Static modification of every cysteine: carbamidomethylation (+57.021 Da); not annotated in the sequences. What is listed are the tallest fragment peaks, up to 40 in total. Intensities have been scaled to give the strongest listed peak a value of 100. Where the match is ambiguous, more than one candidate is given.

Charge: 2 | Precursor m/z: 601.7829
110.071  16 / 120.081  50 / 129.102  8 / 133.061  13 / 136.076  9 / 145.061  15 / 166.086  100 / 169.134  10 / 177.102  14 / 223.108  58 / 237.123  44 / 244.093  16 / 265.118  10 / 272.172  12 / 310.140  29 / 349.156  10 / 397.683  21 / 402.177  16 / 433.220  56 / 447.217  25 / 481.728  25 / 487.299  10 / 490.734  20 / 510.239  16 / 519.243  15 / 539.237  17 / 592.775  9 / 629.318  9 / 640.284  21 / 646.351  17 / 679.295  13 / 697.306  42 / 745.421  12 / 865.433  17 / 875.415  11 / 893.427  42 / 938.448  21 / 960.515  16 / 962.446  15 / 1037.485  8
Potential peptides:
  TYHHTGPVSGF	almost certain, 99%
PTMs: none
Formula: C55H75N15O16
Precursor error: -0.3 ppm
Intensity explained: 78%
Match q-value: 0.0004
Precursor neutral mass: 1201.551 Da
Peptide ends: one end was not made by the enzyme
Peak identities: 166.086 y1, 223.108 y2, 310.140 y3, 938.448 y9, 265.118 b2, 402.177 b3, 539.237 b4, 640.284 b5, 697.306 b6, 349.156 b6++, 397.683 b7++, 893.427 b8, 447.217 b8++, 490.734 b9++, 1037.485 b10, 519.243 b10++, 679.295 b6-H2O, 875.415 b8-H2O, 962.446 b9-H2O, 481.728 b9-H2O++, 510.239 b10-H2O++, 237.123 a2, 865.433 a8, 592.775 prec-H2O++, 145.061 internal-SG, 110.071 immonium H, 120.081 immonium F, 136.076 immonium Y

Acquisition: Sample from Scophthalmus maximus. Recorded for this sample: material: liver lipid droplets; time: 48 hours post-injection; treatment: PBS injection (control). Peptides were generated by digestion with trypsin. Instrument = Q Exactive HF; fragmentation = HCD.